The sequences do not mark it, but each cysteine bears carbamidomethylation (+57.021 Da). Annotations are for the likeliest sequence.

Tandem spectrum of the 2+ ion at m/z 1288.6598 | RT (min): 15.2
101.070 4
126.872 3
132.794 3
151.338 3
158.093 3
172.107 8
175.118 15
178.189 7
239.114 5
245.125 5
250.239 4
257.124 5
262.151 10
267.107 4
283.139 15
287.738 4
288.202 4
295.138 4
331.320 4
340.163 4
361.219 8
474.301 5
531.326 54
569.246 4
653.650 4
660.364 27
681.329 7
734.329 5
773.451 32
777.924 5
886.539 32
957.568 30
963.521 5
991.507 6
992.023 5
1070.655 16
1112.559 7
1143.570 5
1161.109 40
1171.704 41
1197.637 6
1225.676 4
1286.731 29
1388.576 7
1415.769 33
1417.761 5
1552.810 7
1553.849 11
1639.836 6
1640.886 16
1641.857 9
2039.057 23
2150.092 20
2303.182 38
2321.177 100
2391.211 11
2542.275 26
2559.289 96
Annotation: 175.118 y1+ +R, 262.151 y2+ +S, 361.219 y3+ +V, 474.301 y4+ +L, 531.326 y5+ +G, 660.364 y6+ +E, 773.451 y7+ +L, 886.539 y8+ +L, 957.568 y9+ +A, 1070.655 y10+ +L, 1171.704 y11+ +T, 1286.731 y12+ +D, 1415.769 y13+ +E, 1552.810 y14+ +H, 2391.211 y25+, 257.124 b3+ +QGA, 245.125 y2-NH3+, 2303.182 y24-NH3+, 239.114 b3-H2O+, 1388.576 b16-NH3+, 101.070 a1+, 158.093 a2+, 267.107 internal HE, 283.139 internal PGQ, 340.163 internal PGQG
Best candidate: QGAPGQGGGGGLSHEDTLALLEGLVSR [near certain]
Mods: none | Elemental formula: C108H178N34O39 | Calculated mass: 2575.2990 Da | Share of listed intensity explained: 49% | Bond coverage: 16 of 26 | Precursor neutral mass: 2575.305 Da | Order not shown by the fragments: Q1-G2, P4-S13

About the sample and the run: Enzymatic digestion was performed using trypsin. Run on Orbitrap Fusion Lumos.